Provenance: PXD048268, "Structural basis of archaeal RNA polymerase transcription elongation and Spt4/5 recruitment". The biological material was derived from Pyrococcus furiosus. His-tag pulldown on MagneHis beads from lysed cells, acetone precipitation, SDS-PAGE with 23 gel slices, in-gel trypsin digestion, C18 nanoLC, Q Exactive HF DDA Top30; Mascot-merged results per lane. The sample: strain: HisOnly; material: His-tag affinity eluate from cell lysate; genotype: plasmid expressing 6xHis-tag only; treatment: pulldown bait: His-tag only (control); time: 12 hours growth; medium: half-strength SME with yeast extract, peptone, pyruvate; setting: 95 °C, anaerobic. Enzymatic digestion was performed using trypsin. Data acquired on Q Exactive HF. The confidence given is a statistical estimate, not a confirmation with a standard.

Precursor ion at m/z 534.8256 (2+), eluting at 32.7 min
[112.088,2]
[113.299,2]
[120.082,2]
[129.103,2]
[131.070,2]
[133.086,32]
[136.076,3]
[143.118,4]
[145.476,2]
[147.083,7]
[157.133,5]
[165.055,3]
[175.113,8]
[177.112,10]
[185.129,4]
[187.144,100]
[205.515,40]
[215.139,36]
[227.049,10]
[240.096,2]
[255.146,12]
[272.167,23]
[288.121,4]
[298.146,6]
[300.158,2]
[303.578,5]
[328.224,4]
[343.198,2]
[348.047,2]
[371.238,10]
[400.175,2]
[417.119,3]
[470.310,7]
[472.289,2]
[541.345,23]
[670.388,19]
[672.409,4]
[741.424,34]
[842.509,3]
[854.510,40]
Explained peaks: {"112.088": "imm. R-NH3", "157.133": "IA-CO internal", "185.129": "IA internal", "187.144": "a2+", "215.139": "b2+", "255.146": "y2-NH3+", "272.167": "y2+", "300.158": "EAV internal", "328.224": "b3+", "371.238": "y3+", "470.310": "y4+", "541.345": "y5+", "670.388": "y6+", "741.424": "y7+", "854.510": "y8+"}
Candidate: TIIAEAVVPR - 99%
Calculated mass: 1067.6339 Da | Precursor mass error: +2.6 ppm | Intensity explained: 67% | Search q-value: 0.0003 | Measured neutral mass: 1067.637 Da